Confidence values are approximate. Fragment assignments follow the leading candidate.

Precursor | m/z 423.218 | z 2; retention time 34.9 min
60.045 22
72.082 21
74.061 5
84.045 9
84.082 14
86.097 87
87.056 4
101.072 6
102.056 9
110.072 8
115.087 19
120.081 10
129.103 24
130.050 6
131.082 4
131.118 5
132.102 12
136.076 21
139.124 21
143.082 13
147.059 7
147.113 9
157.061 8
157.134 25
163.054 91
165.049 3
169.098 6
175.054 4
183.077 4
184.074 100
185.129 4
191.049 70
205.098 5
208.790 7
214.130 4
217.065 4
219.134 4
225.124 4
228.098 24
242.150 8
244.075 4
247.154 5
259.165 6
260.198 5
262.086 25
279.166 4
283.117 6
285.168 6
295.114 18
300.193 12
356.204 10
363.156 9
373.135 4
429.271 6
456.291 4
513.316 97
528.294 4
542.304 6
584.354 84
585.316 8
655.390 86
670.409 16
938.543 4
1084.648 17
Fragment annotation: 132.10 -> y1 +L | 300.19 -> y3 +PA | 456.29 -> y4 +R | 513.32 -> y5 +G | 584.35 -> y6 +A | 655.39 -> y7 +A | 191.05 -> b2 +SC | 262.09 -> b3 +A | 185.13 -> y2-H2O | 244.08 -> b3-H2O | 60.05 -> a1 | 163.05 -> a2 | 115.09 -> internal AA-CO | 143.08 -> internal AA | 147.06 -> internal CA-CO | 169.10 -> internal PA | 175.05 -> internal CA | 214.13 -> internal GR | 285.17 -> internal AGR | 356.20 -> internal AAGR | 86.10 -> imm(L/I)
Putative peptide: SCAAGRPAL (very high)
Calculated monoisotopic mass: 844.4225 Da
Share of listed intensity explained: 58%
Backbone bonds with an ion: 6 of 8
Taxon: Homo sapiens
Neutral mass: 844.421 Da

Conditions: The sample comes from Homo sapiens. Experimental condition: material: ovarian tumor tissue; clinical group: high-grade serous ovarian carcinoma; extract: MHC class I immunoprecipitated peptides (W6/32). The experiment did not involve protease digestion of the sample. MS used: Q Exactive HF.